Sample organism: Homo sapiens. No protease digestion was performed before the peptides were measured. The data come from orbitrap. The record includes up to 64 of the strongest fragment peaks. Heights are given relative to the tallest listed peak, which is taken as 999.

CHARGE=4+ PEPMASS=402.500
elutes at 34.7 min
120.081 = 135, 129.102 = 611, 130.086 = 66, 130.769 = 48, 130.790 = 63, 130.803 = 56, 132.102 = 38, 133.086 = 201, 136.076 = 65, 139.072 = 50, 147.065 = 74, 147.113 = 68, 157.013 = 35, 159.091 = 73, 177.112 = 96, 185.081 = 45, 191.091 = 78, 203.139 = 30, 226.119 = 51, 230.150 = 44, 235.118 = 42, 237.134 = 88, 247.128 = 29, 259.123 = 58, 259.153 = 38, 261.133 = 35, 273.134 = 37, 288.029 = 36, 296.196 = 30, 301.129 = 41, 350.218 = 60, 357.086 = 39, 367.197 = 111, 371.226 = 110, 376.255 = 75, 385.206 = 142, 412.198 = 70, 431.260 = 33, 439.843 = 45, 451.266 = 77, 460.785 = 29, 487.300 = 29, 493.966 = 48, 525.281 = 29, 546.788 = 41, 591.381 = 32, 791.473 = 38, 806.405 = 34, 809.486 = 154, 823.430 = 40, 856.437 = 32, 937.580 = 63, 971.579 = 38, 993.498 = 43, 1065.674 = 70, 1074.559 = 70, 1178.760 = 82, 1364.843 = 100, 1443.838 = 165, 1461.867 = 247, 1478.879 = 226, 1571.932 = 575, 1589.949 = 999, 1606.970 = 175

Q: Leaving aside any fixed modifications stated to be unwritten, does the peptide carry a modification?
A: None to report.

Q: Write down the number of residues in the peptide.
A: Number of residues: 13.

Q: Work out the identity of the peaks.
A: 147.113 [y1 +K]; 376.255 [y3 +TK]; 591.381 [y5 +SK]; 296.196 [y5²⁺]; 809.486 [y7 +FA]; 937.580 [y8 +K]; 1065.674 [y9 +K]; 1178.760 [y10 +L]; 1364.843 [y11 +W]; 1478.879 [y12 +N]; 129.102 [y1-H2O]; 130.086 [y1-NH3]; 791.473 [y7-H2O]; 460.785 [y8-NH3²⁺]; 1461.867 [y12-NH3]; 226.119 [b2-NH3]; 412.198 [b3-NH3]; 525.281 [b4-NH3]; 1443.838 [b12-NH3]; 1606.970 [p]; 120.081 [Imm-F]; 159.091 [Imm-W]

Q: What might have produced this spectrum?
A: KNWLKKFASKTKK
ID confidence: 0.99

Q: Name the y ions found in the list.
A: y1, y3, y5, y7, y8, y9, y10, y11 and y12.